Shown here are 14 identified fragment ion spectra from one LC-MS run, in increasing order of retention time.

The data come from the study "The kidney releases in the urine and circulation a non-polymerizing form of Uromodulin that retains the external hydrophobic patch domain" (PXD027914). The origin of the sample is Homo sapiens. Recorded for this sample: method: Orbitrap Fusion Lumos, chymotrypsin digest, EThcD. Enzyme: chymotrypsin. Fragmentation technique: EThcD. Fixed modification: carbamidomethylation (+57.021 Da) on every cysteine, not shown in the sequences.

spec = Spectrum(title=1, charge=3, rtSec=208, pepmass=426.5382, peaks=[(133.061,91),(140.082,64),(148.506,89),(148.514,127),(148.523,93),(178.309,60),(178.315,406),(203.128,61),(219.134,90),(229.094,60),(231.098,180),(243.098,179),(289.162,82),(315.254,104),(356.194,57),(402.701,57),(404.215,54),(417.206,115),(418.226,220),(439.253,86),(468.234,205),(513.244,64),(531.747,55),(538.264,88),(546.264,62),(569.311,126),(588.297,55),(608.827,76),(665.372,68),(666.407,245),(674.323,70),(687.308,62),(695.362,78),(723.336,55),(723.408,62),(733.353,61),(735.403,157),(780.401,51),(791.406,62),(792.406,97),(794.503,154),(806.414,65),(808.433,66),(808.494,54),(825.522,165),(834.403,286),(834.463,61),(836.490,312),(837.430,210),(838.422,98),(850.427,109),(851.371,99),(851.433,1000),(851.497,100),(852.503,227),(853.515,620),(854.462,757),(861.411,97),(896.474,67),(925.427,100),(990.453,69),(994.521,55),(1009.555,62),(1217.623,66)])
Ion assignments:
- 733.353: z6
- 861.411: z7
- 990.453: z8
- 133.061: c1
- 289.162: c2
- 546.264: c4
- 674.323: c5
- 925.427: c7
- 531.747: c8^2
Call: DREQQNHHTL
P(correct): 0.90
Other candidates: -
Modified residues: none
Calculated monoisotopic mass: 1276.5909 Da
Intensity explained: 8%
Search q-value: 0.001

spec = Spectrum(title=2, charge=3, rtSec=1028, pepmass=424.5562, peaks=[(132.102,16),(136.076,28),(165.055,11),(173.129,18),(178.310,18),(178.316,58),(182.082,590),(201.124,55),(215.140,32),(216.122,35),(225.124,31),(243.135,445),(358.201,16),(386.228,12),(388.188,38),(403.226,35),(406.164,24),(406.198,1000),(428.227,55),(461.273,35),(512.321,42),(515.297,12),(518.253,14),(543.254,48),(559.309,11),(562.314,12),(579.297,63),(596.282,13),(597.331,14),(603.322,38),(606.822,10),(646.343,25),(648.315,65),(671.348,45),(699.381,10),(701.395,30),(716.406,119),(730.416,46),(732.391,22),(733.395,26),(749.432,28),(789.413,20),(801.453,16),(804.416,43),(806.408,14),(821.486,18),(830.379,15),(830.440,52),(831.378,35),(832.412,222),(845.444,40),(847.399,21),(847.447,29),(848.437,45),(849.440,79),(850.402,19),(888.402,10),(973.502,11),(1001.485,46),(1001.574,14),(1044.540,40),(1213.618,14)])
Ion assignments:
- 132.102: y1
- 730.416: z6
- 845.444: z7
- 973.502: z8
- 1044.540: z9
- 428.227: c4
- 543.254: c5
- 671.348: c6
- 831.378: c7
- 888.402: c8
- 1001.485: c9
Call: NPAQDKCGIRL
P(correct): 0.90
Other candidates: -
Modified residues: only the fixed ones
Calculated monoisotopic mass: 1270.6452 Da
Intensity explained: 10%
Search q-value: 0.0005

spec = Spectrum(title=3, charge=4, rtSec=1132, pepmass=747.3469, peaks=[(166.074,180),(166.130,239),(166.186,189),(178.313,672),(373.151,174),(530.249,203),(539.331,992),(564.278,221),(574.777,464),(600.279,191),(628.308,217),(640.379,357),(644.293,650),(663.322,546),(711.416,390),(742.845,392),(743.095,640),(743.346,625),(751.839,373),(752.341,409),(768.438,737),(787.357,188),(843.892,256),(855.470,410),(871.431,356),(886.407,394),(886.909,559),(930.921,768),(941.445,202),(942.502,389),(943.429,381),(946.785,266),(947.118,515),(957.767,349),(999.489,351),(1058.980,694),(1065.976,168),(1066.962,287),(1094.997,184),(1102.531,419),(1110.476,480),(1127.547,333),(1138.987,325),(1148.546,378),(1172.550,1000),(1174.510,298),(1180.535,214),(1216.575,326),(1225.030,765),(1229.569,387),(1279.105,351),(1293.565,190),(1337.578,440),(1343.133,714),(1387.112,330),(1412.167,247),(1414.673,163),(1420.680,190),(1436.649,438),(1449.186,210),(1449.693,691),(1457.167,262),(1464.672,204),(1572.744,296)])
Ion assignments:
- 843.892: y14^2
- 530.249: z4
- 644.293: z5
- 871.431: z7
- 999.489: z8
- 1127.547: z9
- 564.278: z9^2
- 628.308: z10^2
- 751.839: z12^2
- 787.357: z13^2
- 886.407: z15^2
- 943.429: z16^2
- 1066.962: z18^2
- 1110.476: z19^2
- 1138.987: z20^2
- 1174.510: z21^2
- 1225.030: z22^2
- 1293.565: z23^2
- 957.767: z26^3
- 600.279: b12^2
- 539.331: c5
- 640.379: c6
- 711.416: c7
- 768.438: c8
- 855.470: c9
- 942.502: c10
- 1102.531: c11
- 1216.575: c12
- 1414.673: c14
- 1572.744: c16
- 930.921: c18^2
- 1058.980: c20^2
- 1172.550: c22^2
- 1229.569: c23^2
- 1279.105: c24^2
- 1343.133: c25^2
- 941.445: c26^3
- 742.845: precursor-H2O^4
- 743.095: precursor-NH3^4
- 743.346: precursor-NH3^4 iso1
- 752.341: z12^2 iso1
- 886.909: z15^2 iso1
Call: VVVSHTAGSSCNTPASCQQQARNVQHY
P(correct): 0.99
Other candidates: -
Modified residues: only the fixed ones
Calculated monoisotopic mass: 2985.3570 Da
Intensity explained: 71%
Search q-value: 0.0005

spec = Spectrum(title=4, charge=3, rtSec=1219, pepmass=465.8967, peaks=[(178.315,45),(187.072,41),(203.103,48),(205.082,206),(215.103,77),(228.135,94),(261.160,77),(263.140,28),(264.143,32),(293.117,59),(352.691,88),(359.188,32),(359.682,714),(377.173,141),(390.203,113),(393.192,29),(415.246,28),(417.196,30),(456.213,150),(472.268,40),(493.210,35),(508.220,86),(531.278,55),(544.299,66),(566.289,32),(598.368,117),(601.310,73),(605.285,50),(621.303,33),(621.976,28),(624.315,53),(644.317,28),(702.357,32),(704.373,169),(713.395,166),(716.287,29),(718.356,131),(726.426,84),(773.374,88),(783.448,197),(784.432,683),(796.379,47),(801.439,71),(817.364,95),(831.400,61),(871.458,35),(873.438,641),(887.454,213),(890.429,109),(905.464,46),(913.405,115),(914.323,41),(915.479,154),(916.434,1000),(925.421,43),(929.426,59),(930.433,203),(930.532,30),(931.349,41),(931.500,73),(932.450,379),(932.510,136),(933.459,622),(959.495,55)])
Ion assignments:
- 566.289: z4
- 796.379: z6
- 925.421: z7
- 415.246: c3
- 472.268: c4
- 601.310: c5
- 702.357: c6
- 831.400: c7
- 959.495: c8
- 544.299: c9^2
- 624.315: c10^2
Call: FHIGETEKKCF
P(correct): 0.90
Other candidates: -
Modified residues: only the fixed ones
Calculated monoisotopic mass: 1394.6653 Da
Intensity explained: 6%
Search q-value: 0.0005

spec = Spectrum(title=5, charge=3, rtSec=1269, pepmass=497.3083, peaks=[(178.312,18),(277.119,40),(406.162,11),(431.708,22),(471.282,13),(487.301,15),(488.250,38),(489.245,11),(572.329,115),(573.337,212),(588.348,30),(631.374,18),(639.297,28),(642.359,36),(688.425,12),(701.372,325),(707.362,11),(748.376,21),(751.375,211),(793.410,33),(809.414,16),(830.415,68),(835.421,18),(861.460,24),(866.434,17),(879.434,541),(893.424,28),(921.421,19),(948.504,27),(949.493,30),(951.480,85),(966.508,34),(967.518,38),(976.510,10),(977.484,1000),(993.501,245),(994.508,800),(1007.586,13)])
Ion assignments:
- 631.374: z10^2
- 1007.586: c8
- 688.425: c11^2
Call: VIRVDRNHRVLL
P(correct): 0.90
Other candidates: -
Modified residues: none
Calculated monoisotopic mass: 1488.9001 Da
Intensity explained: 1%
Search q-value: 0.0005

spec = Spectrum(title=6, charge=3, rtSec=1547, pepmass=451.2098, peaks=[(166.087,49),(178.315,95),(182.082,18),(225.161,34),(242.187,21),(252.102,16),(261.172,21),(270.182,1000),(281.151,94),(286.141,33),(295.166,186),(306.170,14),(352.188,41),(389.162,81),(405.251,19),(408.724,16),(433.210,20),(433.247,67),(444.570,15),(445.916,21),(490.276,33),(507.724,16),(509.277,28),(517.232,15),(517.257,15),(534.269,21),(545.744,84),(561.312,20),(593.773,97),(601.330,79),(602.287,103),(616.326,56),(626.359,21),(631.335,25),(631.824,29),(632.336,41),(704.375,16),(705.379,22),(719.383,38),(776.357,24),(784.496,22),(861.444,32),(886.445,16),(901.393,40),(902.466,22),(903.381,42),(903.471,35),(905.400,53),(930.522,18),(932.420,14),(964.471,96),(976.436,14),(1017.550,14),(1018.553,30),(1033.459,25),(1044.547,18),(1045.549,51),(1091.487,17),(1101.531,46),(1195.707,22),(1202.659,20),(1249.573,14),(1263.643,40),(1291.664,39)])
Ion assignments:
- 166.087: y1
- 964.471: z9
- 1101.531: z10
- 593.773: b11^2
- 252.102: c2
- 389.162: c3
- 517.257: c4
- 616.326: c5
- 776.357: c6
- 905.400: c7
- 976.436: c8
- 1033.459: c9
- 517.232: c9^2
- 545.744: c10^2
- 602.287: c11^2
- 1249.573: z11+H
Call: SM(+15.99)HKVCEAGGLF
P(correct): 0.99
Other candidates: -
Modified residues: oxidation on M2
Calculated monoisotopic mass: 1350.6060 Da
Intensity explained: 23%
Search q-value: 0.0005

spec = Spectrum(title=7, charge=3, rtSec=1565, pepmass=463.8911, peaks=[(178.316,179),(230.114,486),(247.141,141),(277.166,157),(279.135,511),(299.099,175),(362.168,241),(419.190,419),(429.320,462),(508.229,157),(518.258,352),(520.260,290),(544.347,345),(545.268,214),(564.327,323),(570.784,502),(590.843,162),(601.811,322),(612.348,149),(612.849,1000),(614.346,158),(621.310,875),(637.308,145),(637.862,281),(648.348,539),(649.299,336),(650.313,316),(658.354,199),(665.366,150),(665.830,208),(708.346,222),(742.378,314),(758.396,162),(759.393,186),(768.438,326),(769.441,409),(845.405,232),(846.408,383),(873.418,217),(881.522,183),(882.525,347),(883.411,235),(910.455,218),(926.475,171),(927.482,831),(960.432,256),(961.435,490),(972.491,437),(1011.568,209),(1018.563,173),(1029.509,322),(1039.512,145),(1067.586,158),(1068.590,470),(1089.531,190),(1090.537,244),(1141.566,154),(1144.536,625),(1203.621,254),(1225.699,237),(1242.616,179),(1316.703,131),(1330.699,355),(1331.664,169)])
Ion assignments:
- 758.396: y6
- 742.378: z6
- 873.418: z7
- 972.491: z8
- 1029.509: z9
- 1144.536: z10
- 230.114: b2
- 247.141: c2
- 362.168: c3
- 419.190: c4
- 518.258: c5
- 649.299: c6
- 883.411: c8
- 1039.512: c9
- 520.260: c9^2
- 570.784: c10^2
- 621.310: c11^2
Call: TQDGVMHPRTTF
P(correct): 0.99
Other candidates: -
Modified residues: none
Calculated monoisotopic mass: 1388.6507 Da
Intensity explained: 31%
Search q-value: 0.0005

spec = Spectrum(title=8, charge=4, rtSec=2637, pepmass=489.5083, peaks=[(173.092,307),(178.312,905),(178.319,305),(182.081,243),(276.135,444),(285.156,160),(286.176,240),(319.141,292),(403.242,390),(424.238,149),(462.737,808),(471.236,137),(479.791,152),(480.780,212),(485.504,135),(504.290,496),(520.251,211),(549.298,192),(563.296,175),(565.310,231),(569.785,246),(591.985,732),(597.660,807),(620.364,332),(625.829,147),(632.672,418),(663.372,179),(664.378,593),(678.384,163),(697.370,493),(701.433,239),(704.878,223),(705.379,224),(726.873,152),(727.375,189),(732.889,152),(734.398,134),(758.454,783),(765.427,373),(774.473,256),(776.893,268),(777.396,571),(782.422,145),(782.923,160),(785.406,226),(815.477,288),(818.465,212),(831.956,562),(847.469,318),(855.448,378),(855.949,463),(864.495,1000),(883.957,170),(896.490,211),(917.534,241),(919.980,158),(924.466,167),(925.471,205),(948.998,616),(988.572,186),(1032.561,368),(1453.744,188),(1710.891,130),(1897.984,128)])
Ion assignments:
- 182.081: y1
- 678.384: y6
- 785.406: y14^2
- 563.296: z5
- 818.465: z7
- 917.534: z8
- 1032.561: z9
- 726.873: z13^2
- 777.396: z14^2
- 855.448: z15^2
- 883.957: z16^2
- 173.092: b2
- 549.298: b16^3
- 591.985: b17^3
- 403.242: c4
- 504.290: c5
- 924.466: c9
- 462.737: c9^2
- 520.251: c10^2
- 569.785: c11^2
- 697.370: c13^2
- 732.889: c14^2
- 782.422: c15^2
- 831.956: c16^2
- 597.660: c17^3
- 776.893: y14-NH3^2
- 663.372: z6+H
- 1453.744: z13+H
- 1710.891: z15+H
- 727.375: z13^2 iso1
- 782.923: c15^2 iso1
- 855.949: z15^2 iso1
Call: TAGRTDPAHDVRVAVVQY
P(correct): 0.99
Other candidates: -
Modified residues: none
Calculated monoisotopic mass: 1954.0021 Da
Intensity explained: 50%
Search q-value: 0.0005

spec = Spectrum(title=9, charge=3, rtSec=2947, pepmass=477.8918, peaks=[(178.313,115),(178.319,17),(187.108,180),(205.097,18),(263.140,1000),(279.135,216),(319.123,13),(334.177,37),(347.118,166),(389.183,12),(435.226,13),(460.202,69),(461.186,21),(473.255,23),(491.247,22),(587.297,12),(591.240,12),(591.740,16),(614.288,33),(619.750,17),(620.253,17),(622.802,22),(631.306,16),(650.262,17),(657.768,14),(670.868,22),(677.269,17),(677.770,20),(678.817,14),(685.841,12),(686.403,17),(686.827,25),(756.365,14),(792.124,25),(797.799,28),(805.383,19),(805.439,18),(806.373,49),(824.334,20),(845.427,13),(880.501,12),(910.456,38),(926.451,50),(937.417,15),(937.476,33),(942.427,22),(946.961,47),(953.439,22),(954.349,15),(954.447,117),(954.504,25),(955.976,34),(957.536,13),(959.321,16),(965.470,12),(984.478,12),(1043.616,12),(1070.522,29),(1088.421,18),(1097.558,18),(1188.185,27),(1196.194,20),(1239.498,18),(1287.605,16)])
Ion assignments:
- 205.097: y1
- 942.427: z7
- 1070.522: z8
- 614.288: b10^2
- 491.247: c4
- 756.365: c6
- 984.478: c8
- 1097.558: c9
- 622.802: c10^2
- 806.373: z6+H
- 1287.605: z10+H
Call: ESEKHQDILM(+15.99)W
P(correct): 0.90
Other candidates: -
Modified residues: oxidation on M10
Calculated monoisotopic mass: 1430.6500 Da
Intensity explained: 8%
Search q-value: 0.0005

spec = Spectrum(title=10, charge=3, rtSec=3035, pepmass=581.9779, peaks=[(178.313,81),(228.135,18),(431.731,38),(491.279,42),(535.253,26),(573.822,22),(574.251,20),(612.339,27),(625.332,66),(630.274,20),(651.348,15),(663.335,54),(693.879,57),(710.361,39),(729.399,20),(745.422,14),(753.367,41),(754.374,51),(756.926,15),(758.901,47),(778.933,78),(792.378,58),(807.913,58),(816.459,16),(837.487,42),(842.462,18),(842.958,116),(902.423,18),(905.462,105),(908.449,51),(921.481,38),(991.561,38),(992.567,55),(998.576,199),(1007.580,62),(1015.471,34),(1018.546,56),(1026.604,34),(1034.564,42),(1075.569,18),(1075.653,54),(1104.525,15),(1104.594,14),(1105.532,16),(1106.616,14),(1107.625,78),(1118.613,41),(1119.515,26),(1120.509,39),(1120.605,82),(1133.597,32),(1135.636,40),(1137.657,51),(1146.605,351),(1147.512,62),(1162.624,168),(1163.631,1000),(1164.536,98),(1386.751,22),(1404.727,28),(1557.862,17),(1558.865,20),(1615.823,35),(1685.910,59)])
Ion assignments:
- 1007.580: y9
- 758.901: y14^2
- 612.339: z5
- 837.487: z7
- 991.561: z9
- 1120.605: z10
- 807.913: z15^2
- 228.135: b2
- 625.332: c6
- 754.374: c7
- 908.449: c9
- 1133.597: c11
- 1386.751: c13
- 693.879: c13^2
- 729.399: c14^2
- 778.933: c15^2
- 1118.613: y10-H2O
- 992.567: z9+H
- 1404.727: z13+H
- 1615.823: z15+H
- 753.367: c7-H
Call: LNPDPAEGPKPRPAVW
P(correct): 0.99
Other candidates: -
Modified residues: none
Calculated monoisotopic mass: 1742.9104 Da
Intensity explained: 23%
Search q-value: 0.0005

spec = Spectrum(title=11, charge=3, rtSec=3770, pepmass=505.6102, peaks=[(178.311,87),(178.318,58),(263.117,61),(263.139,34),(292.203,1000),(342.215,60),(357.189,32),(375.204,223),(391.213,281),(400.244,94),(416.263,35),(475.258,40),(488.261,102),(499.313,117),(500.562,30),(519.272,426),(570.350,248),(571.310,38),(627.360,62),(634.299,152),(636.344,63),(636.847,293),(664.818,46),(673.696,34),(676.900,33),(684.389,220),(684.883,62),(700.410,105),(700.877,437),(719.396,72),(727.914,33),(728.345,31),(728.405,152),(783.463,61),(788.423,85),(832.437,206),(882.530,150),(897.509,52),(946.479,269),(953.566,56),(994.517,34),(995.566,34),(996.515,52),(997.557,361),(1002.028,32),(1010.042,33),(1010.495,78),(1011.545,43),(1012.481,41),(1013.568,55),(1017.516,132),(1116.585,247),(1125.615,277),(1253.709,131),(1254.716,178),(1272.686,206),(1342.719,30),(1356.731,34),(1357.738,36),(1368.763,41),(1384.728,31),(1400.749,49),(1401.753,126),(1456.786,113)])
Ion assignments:
- 416.263: y3
- 700.410: y6
- 1013.568: y9
- 400.244: z3
- 499.313: z4
- 570.350: z5
- 684.389: z6
- 783.463: z7
- 882.530: z8
- 997.557: z9
- 1125.615: z10
- 1253.709: z11
- 627.360: z11^2
- 263.117: c2
- 391.213: c3
- 519.272: c4
- 634.299: c5
- 832.437: c7
- 946.479: c8
- 1017.516: c9
- 1116.585: c10
- 1272.686: c11
- 636.847: c11^2
- 1400.749: c12
- 700.877: c12^2
- 995.566: y9-H2O
- 1254.716: z11+H
- 1368.763: z12+H
Call: MNKQDVVNAVRQL
P(correct): 0.99
Other candidates: -
Modified residues: none
Calculated monoisotopic mass: 1513.8035 Da
Intensity explained: 61%
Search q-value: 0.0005

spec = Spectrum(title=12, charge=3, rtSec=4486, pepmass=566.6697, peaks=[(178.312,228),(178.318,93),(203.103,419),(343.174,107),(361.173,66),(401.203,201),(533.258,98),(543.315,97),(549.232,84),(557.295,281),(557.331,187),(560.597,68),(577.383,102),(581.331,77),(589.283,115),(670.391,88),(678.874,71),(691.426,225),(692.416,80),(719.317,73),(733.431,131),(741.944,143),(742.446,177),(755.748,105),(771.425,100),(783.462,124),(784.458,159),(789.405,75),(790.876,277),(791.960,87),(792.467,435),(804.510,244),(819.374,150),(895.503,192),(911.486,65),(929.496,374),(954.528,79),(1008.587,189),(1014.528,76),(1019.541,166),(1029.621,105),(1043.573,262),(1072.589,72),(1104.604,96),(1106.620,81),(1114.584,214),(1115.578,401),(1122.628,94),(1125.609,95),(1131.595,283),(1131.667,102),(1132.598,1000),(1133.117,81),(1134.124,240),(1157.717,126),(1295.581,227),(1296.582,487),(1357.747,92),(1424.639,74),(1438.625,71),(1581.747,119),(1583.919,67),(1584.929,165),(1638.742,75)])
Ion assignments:
- 783.462: y7
- 670.391: z6
- 895.503: z8
- 1008.587: z9
- 1122.628: z10
- 678.874: z12^2
- 791.960: z14^2
- 733.431: b13^2
- 577.383: c5
- 691.426: c6
- 804.510: c7
- 1029.621: c9
- 1157.717: c10
- 692.416: c12^2
- 741.944: c13^2
- 1583.919: c14
- 792.467: c14^2
- 1357.747: z12+H
- 742.446: c13^2 iso1
Call: VLLHPNLQPKEPVTL
P(correct): 0.99
Other candidates: -
Modified residues: none
Calculated monoisotopic mass: 1696.9876 Da
Intensity explained: 26%
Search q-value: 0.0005

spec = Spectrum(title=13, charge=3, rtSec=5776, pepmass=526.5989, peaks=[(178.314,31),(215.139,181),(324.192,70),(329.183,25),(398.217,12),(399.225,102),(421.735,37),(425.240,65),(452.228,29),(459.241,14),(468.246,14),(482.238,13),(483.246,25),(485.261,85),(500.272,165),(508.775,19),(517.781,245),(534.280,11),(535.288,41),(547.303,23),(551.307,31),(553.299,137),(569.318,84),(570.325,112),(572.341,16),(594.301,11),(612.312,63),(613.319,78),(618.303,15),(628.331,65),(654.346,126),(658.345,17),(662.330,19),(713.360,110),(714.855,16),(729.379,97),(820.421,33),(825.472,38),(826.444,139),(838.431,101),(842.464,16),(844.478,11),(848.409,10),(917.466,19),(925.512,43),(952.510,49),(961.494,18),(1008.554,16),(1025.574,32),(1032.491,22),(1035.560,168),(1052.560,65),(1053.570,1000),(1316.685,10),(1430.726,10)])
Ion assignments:
- 618.303: z5
- 917.466: z7
- 459.241: z7^2
- 1032.491: z8
- 547.303: c4
- 662.330: c5
- 848.409: c6
- 961.494: c7
- 658.345: c10^2
Call: RMLEDWIKPENF
P(correct): 0.90
Other candidates: -
Modified residues: none
Calculated monoisotopic mass: 1576.7708 Da
Intensity explained: 4%
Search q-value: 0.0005

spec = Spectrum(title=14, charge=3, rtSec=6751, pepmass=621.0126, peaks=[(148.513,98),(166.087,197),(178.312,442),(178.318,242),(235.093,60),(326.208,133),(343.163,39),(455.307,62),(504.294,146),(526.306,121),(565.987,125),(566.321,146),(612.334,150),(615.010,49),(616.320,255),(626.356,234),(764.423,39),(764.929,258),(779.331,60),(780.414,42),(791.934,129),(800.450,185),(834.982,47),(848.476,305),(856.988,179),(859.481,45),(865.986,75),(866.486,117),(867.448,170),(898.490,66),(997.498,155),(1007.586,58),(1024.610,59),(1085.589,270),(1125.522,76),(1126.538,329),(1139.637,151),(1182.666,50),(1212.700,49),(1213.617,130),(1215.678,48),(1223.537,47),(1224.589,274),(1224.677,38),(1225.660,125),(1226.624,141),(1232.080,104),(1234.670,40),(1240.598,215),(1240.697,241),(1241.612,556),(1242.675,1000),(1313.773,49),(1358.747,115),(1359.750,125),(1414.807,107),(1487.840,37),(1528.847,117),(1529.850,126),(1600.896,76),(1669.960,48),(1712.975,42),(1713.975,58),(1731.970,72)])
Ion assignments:
- 166.087: y1
- 859.481: z8
- 1358.747: z12
- 865.986: z15^2
- 791.934: b14^2
- 848.476: b15^2
- 504.294: c4
- 1414.807: c12
- 1528.847: c13
- 764.929: c13^2
- 1712.975: c15
- 856.988: c15^2
- 1359.750: z12+H
- 1487.840: z13+H
- 1731.970: z15+H
- 615.010: precursor-H2O^3
- 866.486: z15^2 iso1
- 1529.850: c13 iso1
- 1713.975: c15 iso1
Call: NFPKKELELQIGNALF
P(correct): 0.99
Other candidates: -
Modified residues: none
Calculated monoisotopic mass: 1860.0145 Da
Intensity explained: 25%
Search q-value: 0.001